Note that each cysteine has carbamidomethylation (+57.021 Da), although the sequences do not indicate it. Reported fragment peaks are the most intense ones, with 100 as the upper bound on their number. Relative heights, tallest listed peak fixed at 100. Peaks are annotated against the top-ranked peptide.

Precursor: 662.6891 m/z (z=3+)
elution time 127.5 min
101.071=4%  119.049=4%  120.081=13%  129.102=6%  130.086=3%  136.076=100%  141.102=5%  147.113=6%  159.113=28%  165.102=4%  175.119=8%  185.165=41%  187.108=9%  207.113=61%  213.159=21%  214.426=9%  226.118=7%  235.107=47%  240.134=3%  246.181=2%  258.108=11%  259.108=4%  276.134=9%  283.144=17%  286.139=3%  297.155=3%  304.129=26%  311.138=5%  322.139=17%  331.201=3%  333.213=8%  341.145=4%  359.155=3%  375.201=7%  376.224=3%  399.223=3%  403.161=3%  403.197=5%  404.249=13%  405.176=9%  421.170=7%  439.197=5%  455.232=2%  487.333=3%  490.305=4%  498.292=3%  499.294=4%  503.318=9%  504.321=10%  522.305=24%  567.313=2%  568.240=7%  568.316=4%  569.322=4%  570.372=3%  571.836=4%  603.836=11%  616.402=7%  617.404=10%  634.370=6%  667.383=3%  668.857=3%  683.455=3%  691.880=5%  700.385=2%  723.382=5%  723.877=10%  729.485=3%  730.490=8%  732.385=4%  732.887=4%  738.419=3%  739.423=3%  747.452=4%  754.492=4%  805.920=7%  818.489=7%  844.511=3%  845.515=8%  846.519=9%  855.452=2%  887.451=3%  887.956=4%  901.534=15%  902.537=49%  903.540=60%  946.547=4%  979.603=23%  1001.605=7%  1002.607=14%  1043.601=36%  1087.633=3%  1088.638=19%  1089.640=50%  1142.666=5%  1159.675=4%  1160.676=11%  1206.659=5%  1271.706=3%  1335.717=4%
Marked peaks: no ion series assigned
Likeliest peptide: unknown
Measured neutral mass: 1985.045 Da

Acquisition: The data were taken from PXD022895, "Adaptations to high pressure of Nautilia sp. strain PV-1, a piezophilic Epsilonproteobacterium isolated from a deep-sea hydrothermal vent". The sample under study is from Nautilia sp. PV-1. Cells lysed in Laemmli buffer with sonication and urea, SDS-PAGE gel bands trypsin-digested, peptides desalted on a precolumn and separated on a 75 µm nano column; label-free spectral counting on Q Exactive HF with nanoelectrospray. Sample details: strain: PV-1; material: cells; genome: NZ_CP026530. Peptides were generated by digestion with trypsin. Source instrument: Q Exactive HF.